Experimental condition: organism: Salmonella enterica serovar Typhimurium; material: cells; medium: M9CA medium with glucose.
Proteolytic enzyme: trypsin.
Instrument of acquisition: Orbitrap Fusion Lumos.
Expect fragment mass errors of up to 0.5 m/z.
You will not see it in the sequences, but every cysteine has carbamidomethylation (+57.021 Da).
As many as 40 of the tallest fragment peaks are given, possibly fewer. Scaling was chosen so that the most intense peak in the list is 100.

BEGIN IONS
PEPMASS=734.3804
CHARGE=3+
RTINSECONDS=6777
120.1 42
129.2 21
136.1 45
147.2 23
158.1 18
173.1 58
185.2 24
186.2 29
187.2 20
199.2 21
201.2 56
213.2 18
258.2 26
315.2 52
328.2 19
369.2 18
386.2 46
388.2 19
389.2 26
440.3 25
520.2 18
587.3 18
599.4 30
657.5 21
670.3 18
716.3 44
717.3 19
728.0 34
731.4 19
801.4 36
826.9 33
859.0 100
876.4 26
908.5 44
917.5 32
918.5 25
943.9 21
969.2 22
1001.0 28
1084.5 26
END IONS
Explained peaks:
120.1 → immonium F
129.2 → y1-H2O
147.2 → y1
173.1 → a2
201.2 → b2
258.2 → y2-H2O
315.2 → b3
369.2 → b4-NH3
386.2 → b4
389.2 → y3
599.4 → y10(2+)
728.0 → y13(2+)
731.4 → y6-NH3
859.0 → y15(2+)
908.5 → y16(2+)
943.9 → y17(2+)
1001.0 → y18(2+)
1084.5 → y9
Peptide call: AENAVDFSGLIHQAM(+15.99)VILEK
Chance of being right: 99%
Modified residues: oxidation on M15
Calculated monoisotopic mass: 2200.1198 Da
Bonds covered: 9 of 19